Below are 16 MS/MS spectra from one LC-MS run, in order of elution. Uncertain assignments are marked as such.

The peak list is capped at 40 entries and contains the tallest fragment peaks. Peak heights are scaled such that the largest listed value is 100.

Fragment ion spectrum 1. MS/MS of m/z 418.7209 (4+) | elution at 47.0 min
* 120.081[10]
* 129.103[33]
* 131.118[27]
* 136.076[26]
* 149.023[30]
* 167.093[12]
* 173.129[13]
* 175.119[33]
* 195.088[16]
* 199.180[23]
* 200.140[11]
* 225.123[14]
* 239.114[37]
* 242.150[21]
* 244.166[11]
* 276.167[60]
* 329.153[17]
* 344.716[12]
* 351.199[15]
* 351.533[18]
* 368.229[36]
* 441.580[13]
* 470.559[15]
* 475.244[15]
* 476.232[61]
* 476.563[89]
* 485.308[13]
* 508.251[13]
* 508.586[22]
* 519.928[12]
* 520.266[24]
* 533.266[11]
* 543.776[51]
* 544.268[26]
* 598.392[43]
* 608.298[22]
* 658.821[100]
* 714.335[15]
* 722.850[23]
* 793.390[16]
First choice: ILQTEHRPYGAETR isolated at M+1
Match probability: 0.99
Species: Nematostella vectensis; Precursor neutral mass: 1670.854 Da (M+1 peak)
Ions assigned: 658.821 -> y11^2, 276.167 -> y2, 543.776 -> y9^2, 175.119 -> y1, 136.076 -> imm Y, 520.266 -> int(EHRP), 722.850 -> y12^2, 199.180 -> a2, 608.298 -> y10^2, 793.390 -> y7, 475.244 -> y8^2, 714.335 -> y12-NH3^2, 519.928 -> y13^3, 533.266 -> y5

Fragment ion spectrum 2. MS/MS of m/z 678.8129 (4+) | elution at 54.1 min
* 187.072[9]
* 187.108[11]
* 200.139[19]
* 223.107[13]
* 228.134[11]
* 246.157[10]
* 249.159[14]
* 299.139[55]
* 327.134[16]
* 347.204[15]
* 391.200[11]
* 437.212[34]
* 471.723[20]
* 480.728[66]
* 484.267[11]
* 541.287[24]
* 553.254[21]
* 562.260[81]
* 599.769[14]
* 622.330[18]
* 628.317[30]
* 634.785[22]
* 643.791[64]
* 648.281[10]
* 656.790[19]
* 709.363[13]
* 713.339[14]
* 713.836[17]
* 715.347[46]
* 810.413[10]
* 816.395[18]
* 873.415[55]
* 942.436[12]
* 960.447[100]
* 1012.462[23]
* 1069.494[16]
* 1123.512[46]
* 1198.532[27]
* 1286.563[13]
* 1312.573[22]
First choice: VSLNHASTSDGENLYYSGTSSGHTAR isolated at M+1
Match probability: 0.99
Species: Nematostella vectensis; Precursor neutral mass: 2711.222 Da (M+1 peak)
Ions assigned: 960.447 -> y10, 562.260 -> y11^2, 480.728 -> y10^2, 643.791 -> y12^2, 299.139 -> int(YY-CO), 873.415 -> y9, 715.347 -> y7, 1123.512 -> y11, 437.212 -> y9^2, 628.317 -> y6, 1198.532 -> b12, 541.287 -> y5, 1012.462 -> b10, 1312.573 -> b13, 634.785 -> y12-H2O^2, 553.254 -> y11-H2O^2, 471.723 -> y10-H2O^2, 656.790 -> b13^2, 200.139 -> int(LN-CO), 622.330 -> b6, 816.395 -> y8, 713.836 -> b14^2 iso1, 327.134 -> int(YY), 1069.494 -> b11, 347.204 -> y3, 713.339 -> b14^2, 599.769 -> b12^2, 709.363 -> b7, 1286.563 -> y12, 942.436 -> y10-H2O, 228.134 -> int(LN), 391.200 -> int(NLY), 484.267 -> y4, 187.108 -> b2, 648.281 -> b13-NH3^2, 246.157 -> y2, 810.413 -> b8, 187.072 -> int(GE)

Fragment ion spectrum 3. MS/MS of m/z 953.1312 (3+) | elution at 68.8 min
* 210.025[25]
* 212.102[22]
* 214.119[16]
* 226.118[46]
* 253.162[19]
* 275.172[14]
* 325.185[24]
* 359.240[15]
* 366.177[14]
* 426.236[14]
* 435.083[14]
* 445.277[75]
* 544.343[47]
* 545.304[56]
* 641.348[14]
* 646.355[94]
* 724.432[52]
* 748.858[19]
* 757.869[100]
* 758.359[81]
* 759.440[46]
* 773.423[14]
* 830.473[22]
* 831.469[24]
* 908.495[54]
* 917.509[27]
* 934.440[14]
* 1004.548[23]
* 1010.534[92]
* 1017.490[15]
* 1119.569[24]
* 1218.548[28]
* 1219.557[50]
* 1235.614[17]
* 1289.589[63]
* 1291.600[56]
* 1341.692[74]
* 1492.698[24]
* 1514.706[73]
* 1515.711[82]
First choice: GGVANNKPAVVNGDASNGDDSSALTGEIAR isolated at M+1
Match probability: 0.80
Runners-up: GGVANNKPAVVN[+0.9840]GDASNGDDSSALTGEIAR (prob. 0.05)
Species: Nematostella vectensis; Precursor neutral mass: 2856.372 Da (M+1 peak)
Ions assigned (first sequence): 646.355 -> y6, 545.304 -> y5, 1291.600 -> y13, 908.495 -> b10, 759.440 -> y7, 917.509 -> y9, 1119.569 -> y11, 1492.698 -> y15, 831.469 -> y8 iso1, 1004.548 -> y10, 830.473 -> y8, 214.119 -> b3, 359.240 -> y3, 641.348 -> b7

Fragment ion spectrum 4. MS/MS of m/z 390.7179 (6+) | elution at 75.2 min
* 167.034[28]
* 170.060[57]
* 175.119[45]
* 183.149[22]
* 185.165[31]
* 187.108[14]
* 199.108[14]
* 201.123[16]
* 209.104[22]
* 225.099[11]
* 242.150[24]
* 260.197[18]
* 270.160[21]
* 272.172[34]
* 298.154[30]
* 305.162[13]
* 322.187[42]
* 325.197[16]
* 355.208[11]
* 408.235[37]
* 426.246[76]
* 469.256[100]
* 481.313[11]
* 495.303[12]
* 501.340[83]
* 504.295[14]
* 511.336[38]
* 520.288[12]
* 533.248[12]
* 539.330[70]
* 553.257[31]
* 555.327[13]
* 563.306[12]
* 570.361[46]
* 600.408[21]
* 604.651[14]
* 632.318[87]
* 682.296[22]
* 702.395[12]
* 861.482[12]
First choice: VLWKPLTAHLLDVC[+57.0215]QHAHAK isolated at M+2
Match probability: 0.60
Precursor neutral mass: 2338.264 Da (M+2 peak)
Ions assigned: 426.246 -> y4, 408.235 -> y4-H2O, 185.165 -> a2, 201.123 -> y2-NH3, 533.248 -> y9^2, 563.306 -> y5, 355.208 -> y3

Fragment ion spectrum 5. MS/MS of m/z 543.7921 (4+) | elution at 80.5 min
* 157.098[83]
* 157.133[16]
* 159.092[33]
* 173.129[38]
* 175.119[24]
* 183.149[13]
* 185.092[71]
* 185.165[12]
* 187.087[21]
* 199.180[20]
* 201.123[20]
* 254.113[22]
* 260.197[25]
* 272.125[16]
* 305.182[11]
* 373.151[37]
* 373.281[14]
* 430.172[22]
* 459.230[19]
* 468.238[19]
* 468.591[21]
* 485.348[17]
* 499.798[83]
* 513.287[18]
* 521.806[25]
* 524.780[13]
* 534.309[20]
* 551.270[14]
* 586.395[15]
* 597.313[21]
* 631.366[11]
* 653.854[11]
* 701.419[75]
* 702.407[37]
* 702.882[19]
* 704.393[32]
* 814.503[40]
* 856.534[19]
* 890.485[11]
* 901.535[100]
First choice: RHEQLTSTLSQSVTNALTGK isolated at M+1
Match probability: 0.55
Precursor neutral mass: 2171.139 Da (M+1 peak)
Ions assigned: 704.393 -> y7, 201.123 -> y4-NH3^2, 468.238 -> b8-H2O^2, 551.270 -> b4, 524.780 -> b9-H2O^2, 890.485 -> y9, 305.182 -> y3

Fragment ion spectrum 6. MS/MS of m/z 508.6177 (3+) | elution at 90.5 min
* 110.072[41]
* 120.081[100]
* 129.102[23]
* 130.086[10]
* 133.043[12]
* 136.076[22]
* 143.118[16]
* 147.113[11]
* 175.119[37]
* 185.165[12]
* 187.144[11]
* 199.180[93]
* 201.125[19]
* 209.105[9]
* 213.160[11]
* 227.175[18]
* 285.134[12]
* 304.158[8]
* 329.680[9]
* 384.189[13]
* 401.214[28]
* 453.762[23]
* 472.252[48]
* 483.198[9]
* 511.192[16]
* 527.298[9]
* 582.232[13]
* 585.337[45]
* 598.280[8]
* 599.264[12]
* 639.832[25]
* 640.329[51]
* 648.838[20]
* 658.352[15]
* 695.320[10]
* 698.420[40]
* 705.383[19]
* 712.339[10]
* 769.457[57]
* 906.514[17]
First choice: LLQDFHALIAPER isolated at M+1
Match probability: 0.99
Species: Nematostella vectensis; Precursor neutral mass: 1522.831 Da (M+1 peak)
Ions assigned: 120.081 -> imm F, 199.180 -> a2, 769.457 -> y7, 640.329 -> y11-NH3^2, 472.252 -> y4, 585.337 -> y5, 110.072 -> imm H, 698.420 -> y6, 175.119 -> y1, 401.214 -> y3, 639.832 -> y11-H2O^2, 453.762 -> y8^2, 648.838 -> y11^2, 705.383 -> y12^2, 227.175 -> b2, 906.514 -> y8, 384.189 -> y3-NH3, 285.134 -> int(FH), 527.298 -> y9^2, 209.105 -> int(HA), 304.158 -> y2

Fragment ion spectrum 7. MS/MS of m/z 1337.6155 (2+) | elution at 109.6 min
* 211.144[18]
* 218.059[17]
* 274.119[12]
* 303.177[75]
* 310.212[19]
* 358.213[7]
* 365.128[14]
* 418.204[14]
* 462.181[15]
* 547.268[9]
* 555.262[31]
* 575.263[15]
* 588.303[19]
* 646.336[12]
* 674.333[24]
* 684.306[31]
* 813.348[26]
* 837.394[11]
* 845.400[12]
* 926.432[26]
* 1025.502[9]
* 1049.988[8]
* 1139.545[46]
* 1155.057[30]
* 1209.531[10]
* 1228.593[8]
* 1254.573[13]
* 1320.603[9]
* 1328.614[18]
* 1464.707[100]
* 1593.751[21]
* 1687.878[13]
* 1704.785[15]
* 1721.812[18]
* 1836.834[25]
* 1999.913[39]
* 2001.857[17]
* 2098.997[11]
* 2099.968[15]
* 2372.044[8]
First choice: GC[+57.0215]FPIVYDQEPLDNVLEEHDQR isolated at M+1
Match probability: 0.99
Species: Nematostella vectensis; Precursor neutral mass: 2673.216 Da (M+1 peak)
Ions assigned: 1464.707 -> y12, 303.177 -> y2, 1139.545 -> y9, 1999.913 -> y16, 684.306 -> y5, 555.262 -> y4, 1155.057 -> y19^2, 813.348 -> y6, 926.432 -> y7, 1836.834 -> y15, 674.333 -> b6, 1593.751 -> y13, 588.303 -> int(PIVYD), 310.212 -> int(PIV), 1721.812 -> y14, 211.144 -> int(PI), 1328.614 -> prec-NH3^2, 218.059 -> b2, 575.263 -> b5, 1704.785 -> y14-NH3, 462.181 -> b4, 365.128 -> b3, 418.204 -> y3, 1254.573 -> y10, 646.336 -> a6, 837.394 -> b7, 1209.531 -> b10, 1025.502 -> y8, 547.268 -> a5, 1049.988 -> y17^2, 1228.593 -> y20^2, 358.213 -> int(FPI)

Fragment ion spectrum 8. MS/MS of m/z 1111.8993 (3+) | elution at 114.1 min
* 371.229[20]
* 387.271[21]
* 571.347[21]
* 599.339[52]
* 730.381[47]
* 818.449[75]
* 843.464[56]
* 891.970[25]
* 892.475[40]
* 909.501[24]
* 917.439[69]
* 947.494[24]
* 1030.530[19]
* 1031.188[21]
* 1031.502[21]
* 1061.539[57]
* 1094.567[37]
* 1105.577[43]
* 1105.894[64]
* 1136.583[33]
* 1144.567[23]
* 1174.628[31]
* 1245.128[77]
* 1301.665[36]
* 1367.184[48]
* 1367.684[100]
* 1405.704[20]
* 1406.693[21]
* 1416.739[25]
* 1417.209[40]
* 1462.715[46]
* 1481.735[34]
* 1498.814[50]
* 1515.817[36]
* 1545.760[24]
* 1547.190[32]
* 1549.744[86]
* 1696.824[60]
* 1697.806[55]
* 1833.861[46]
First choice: KIEEVMIGEDKLIHFSGC[+57.0215]ALNEAC[+57.0215]TVVIR isolated at M+2
Match probability: 0.99
Precursor neutral mass: 3332.676 Da (M+2 peak)
Ions assigned: 1367.684 -> y24^2 iso1, 1549.744 -> y14, 1245.128 -> y22^2, 818.449 -> y7, 917.439 -> y16^2, 1696.824 -> y15, 1061.539 -> y9, 843.464 -> b7, 599.339 -> b5, 1498.814 -> b13, 1367.184 -> y24^2, 730.381 -> b6, 1462.715 -> y13, 1833.861 -> y16, 1105.577 -> prec-NH3^3, 892.475 -> b15^2 iso1, 1094.567 -> y19^2, 1301.665 -> y23^2, 1174.628 -> y10, 1416.739 -> y25^2, 891.970 -> b15^2, 1545.760 -> y27^2, 947.494 -> y8, 1144.567 -> b10, 571.347 -> a5, 387.271 -> y3, 1405.704 -> y12, 371.229 -> b3, 1030.530 -> y18^2

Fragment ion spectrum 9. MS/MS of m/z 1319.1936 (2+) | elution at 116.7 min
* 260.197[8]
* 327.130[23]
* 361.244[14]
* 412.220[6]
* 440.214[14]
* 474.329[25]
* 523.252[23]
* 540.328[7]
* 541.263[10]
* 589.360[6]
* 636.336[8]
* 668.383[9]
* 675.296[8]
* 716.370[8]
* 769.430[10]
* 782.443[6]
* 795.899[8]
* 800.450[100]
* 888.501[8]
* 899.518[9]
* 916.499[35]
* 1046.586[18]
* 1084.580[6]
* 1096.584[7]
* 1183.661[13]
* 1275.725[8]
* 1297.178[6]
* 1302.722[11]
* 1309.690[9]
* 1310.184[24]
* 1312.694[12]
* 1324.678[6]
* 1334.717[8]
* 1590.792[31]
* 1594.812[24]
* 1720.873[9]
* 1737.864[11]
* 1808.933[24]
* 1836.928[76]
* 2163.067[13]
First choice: RGNIVQTFPAVEYDFVPNDLTIK isolated at M+1
Match probability: 0.99
Species: Nematostella vectensis; Precursor neutral mass: 2636.373 Da (M+1 peak)
Ions assigned: 800.450 -> y7, 1836.928 -> b16, 916.499 -> b8, 1590.792 -> b14, 474.329 -> y4, 1310.184 -> prec-NH3^2, 1808.933 -> a16, 327.130 -> int(PND), 1046.586 -> y9, 361.244 -> y3, 440.214 -> int(PNDL), 2163.067 -> b19, 1183.661 -> b11, 1312.694 -> b12, 1737.864 -> b15, 541.263 -> int(PNDLT), 769.430 -> b7, 899.518 -> y8, 1720.873 -> y15, 1309.690 -> prec-H2O^2, 668.383 -> b6, 888.501 -> a8, 675.296 -> int(PAVEYD), 795.899 -> b14^2, 260.197 -> y2, 540.328 -> b5, 589.360 -> y5, 782.443 -> y7-H2O, 1084.580 -> b10, 1324.678 -> y11

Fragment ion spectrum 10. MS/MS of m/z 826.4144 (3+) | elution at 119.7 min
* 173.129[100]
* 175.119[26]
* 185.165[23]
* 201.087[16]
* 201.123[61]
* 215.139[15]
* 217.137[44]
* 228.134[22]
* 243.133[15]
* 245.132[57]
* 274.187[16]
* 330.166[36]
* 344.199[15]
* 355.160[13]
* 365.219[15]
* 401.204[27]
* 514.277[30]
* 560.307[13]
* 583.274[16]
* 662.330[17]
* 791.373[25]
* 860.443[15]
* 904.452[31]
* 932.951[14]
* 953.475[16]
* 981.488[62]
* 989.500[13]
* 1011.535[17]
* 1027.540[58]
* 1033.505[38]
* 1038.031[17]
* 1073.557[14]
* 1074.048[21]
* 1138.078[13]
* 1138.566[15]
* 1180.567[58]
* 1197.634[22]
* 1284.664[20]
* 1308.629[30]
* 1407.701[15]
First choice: LVGEEGFITGVDMTPEQLDIANK isolated at M+1
Match probability: 0.60
Precursor neutral mass: 2476.221 Da (M+1 peak)
Ions assigned: 1027.540 -> y9, 514.277 -> y9^2, 185.165 -> a2, 560.307 -> y5

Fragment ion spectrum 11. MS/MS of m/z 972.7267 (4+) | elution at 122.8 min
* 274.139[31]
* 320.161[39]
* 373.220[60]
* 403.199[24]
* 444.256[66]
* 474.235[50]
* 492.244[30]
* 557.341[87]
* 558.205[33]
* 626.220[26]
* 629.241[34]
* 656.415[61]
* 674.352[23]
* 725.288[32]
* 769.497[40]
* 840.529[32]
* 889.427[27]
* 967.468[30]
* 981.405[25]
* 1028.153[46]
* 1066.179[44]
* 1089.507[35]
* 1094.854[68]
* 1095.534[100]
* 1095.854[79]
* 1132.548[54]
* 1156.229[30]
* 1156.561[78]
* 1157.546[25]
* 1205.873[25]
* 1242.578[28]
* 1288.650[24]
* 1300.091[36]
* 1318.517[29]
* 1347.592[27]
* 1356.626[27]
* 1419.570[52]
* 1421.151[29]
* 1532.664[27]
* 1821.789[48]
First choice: TATFAISILQEIDTNYKDKNGC[+57.0215]DC[+57.0215]C[+57.0215]QALVLAPTR isolated at M+1
Match probability: 0.90
Species: Nematostella vectensis; Precursor neutral mass: 3886.878 Da (M+1 peak)
Ions assigned: 557.341 -> y5, 1156.561 -> y30^3 iso1, 1094.854 -> y28^3, 444.256 -> y4, 656.415 -> y6, 373.220 -> y3, 1132.548 -> y29^3, 474.235 -> b5-H2O, 1028.153 -> y26^3, 769.497 -> y7, 320.161 -> int(ATF), 1300.091 -> y22^2, 840.529 -> y8, 274.139 -> b3, 1156.229 -> y30^3, 492.244 -> b5, 1421.151 -> y24^2, 1242.578 -> y21^2, 1356.626 -> y23^2, 1288.650 -> y11, 403.199 -> b4-H2O, 674.352 -> b7-H2O

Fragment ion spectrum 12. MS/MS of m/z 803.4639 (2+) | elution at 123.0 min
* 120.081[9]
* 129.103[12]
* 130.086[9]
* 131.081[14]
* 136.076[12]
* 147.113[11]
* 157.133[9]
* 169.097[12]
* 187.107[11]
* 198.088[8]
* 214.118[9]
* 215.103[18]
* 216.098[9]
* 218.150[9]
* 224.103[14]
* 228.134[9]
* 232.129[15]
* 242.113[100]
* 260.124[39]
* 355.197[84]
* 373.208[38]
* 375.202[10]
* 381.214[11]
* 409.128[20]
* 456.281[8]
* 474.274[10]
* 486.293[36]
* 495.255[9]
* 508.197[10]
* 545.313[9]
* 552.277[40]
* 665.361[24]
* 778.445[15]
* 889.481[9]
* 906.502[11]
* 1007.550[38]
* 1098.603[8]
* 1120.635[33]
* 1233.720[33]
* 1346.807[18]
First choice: [+57.0215]-TTIILTQLIGNYAK
Match probability: 0.70
Precursor neutral mass: 1604.913 Da
Ions assigned: 242.113 -> b2-H2O, 355.197 -> b3-H2O, 552.277 -> y5, 260.124 -> b2, 373.208 -> b3, 1007.550 -> y9, 486.293 -> b4, 1233.720 -> y11, 1120.635 -> y10, 665.361 -> y6, 1346.807 -> y12, 232.129 -> a2, 778.445 -> y7, 131.081 -> a1, 129.103 -> y1-H2O, 136.076 -> imm Y, 147.113 -> y1, 906.502 -> y8, 381.214 -> y3, 889.481 -> y8-NH3, 130.086 -> y1-NH3, 218.150 -> y2, 495.255 -> y4, 456.281 -> int(ILTQ)

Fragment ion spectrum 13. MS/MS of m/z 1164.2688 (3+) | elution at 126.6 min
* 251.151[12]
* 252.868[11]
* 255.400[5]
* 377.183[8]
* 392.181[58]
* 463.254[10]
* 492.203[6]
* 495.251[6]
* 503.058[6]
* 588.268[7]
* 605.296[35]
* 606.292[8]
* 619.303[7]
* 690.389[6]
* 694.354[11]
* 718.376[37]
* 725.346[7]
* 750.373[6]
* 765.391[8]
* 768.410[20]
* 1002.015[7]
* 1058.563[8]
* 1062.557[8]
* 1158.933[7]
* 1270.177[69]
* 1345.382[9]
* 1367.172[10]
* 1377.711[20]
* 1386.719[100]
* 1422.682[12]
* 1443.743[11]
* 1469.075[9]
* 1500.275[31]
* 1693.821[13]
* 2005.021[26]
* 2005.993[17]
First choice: LDYVNIPTVVFSHPTIGTIGLTEEQAAQQYGK isolated at M+1
Match probability: 0.90
Species: Nematostella vectensis; Precursor neutral mass: 3489.785 Da (M+1 peak)
Ions assigned: 1386.719 -> y26^2, 392.181 -> b3, 718.376 -> b6, 605.296 -> b5, 1500.275 -> y28^2, 2005.021 -> y19, 1377.711 -> y26-H2O^2, 1693.821 -> y16, 1422.682 -> y13, 694.354 -> y6, 1062.557 -> y20-H2O^2, 606.292 -> y5-NH3, 377.183 -> int(YVN), 765.391 -> y7, 588.268 -> b5-NH3, 495.251 -> y4

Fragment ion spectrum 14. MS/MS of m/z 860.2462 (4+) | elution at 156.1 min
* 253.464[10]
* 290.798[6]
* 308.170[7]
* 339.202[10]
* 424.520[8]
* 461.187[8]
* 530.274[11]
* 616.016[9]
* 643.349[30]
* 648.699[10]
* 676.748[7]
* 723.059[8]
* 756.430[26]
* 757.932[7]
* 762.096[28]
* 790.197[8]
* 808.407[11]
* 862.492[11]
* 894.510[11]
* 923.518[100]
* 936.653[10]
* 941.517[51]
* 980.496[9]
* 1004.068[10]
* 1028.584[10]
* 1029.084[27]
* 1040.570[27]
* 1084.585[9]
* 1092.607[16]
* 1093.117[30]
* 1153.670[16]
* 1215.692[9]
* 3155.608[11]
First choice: IIKHSFEIIHLLTGENPLQVLVNAIINSGPR isolated at M+2
Match probability: 0.90
Species: Nematostella vectensis; Precursor neutral mass: 3436.956 Da (M+2 peak)
Ions assigned: 923.518 -> b16^2, 941.517 -> y9, 643.349 -> y6, 1093.117 -> b19^2 iso1, 1040.570 -> y10, 1029.084 -> b18^2 iso1, 756.430 -> y7, 1092.607 -> b19^2, 1153.670 -> y11, 530.274 -> y5, 339.202 -> int(PLQ), 1028.584 -> b18^2, 616.016 -> b16^3

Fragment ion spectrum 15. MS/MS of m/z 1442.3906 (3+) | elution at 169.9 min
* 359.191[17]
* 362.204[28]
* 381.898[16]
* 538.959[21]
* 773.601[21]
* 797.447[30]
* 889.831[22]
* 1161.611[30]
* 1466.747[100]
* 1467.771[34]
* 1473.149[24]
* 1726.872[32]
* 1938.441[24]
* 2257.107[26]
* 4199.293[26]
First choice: LGGSALAQVYQQIGDVSPDMDNPQLFISAFNTTQELLSQK isolated at M+1
Match probability: 0.55
Precursor neutral mass: 4324.150 Da (M+1 peak)
Ions assigned: 1466.747 -> y13, 1726.872 -> y15, 1161.611 -> y10, 797.447 -> b9, 362.204 -> y3

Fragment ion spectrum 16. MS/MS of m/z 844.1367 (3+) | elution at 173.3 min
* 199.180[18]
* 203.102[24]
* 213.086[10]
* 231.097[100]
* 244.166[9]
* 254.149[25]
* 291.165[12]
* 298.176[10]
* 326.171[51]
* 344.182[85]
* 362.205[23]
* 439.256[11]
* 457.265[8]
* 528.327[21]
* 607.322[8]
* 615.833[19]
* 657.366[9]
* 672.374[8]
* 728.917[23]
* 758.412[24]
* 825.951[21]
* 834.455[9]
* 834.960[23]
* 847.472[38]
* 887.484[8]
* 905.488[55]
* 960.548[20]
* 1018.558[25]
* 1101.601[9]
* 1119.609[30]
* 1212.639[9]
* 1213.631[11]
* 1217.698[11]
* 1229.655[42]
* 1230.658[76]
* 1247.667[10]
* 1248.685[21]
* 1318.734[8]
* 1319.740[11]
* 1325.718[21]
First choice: GTLMELGISPIVTSGLIMQLLAGSK isolated at M+1
Match probability: 0.90
Species: Nematostella vectensis; Precursor neutral mass: 2529.388 Da (M+1 peak)
Ions assigned: 847.472 -> y8, 254.149 -> b3-H2O, 362.205 -> y4, 528.327 -> y10-H2O^2, 960.548 -> y9, 291.165 -> y3, 1217.698 -> y12, 1319.740 -> y13 iso1, 244.166 -> a3, 1318.734 -> y13

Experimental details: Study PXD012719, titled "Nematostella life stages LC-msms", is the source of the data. The sample derives from Nematostella vectensis. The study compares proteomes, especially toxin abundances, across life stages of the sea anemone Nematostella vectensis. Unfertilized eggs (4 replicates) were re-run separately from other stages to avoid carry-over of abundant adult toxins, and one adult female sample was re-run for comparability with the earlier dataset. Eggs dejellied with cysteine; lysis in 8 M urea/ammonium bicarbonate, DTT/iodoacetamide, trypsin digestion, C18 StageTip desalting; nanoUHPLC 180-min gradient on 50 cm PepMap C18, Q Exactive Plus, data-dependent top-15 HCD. The protease here was trypsin. The fragments were produced by HCD.